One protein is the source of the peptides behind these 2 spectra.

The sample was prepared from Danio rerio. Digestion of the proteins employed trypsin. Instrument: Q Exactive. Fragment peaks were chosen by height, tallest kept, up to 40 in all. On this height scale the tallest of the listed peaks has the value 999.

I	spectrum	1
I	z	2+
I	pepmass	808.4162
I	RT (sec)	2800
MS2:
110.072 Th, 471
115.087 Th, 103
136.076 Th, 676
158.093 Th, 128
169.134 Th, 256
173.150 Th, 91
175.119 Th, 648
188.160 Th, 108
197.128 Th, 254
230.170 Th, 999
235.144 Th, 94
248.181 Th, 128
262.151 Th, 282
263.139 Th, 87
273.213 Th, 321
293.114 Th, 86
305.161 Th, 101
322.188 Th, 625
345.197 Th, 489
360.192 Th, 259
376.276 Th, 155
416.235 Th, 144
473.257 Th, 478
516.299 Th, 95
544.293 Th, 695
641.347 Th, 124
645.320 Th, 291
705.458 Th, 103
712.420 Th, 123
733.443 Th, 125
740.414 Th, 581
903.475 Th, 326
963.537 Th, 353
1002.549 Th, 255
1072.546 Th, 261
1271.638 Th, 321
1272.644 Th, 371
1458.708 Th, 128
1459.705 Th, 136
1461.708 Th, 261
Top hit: (tmt)-DAGAPVYVYEFR
Confidence: 99%
Fragment ions: 136.076: imm(Y); 158.093: y1-NH3; 169.134: PV-CO internal; 175.119: y1; 197.128: PV internal; 230.170: whole tag; 235.144: VY-CO internal; 263.139: VY internal; 293.114: YE internal; 305.161: y2-NH3; 322.188: y2; 345.197: b1; 360.192: PVY internal; 416.235: b2; 473.257: b3; 516.299: a4; 544.293: b4; 641.347: b5; 712.420: a6; 740.414: b6; 903.475: b7; 1002.549: b8; 1072.546: y8; 1271.638: y11; 1272.644: y11 iso1

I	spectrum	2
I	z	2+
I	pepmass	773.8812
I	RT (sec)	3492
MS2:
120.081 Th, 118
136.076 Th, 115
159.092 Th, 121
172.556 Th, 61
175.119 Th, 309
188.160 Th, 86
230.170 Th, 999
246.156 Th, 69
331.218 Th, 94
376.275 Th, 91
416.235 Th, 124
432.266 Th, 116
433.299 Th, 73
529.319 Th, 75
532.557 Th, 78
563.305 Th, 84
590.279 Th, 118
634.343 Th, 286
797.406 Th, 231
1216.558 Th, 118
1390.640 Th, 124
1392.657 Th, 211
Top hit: (tmt)-TTMAYWGNFAR
Confidence: 99%
Fragment ions: 120.081: imm(F); 136.076: imm(Y); 159.092: imm(W); 175.119: y1; 230.170: whole tag; 246.156: y2; 331.218: b1; 432.266: b2; 563.305: b3; 634.343: b4; 797.406: b5; 1216.558: y10

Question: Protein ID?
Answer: Uncharacterized protein ces2b (ces2b, A0A8M9PZ17).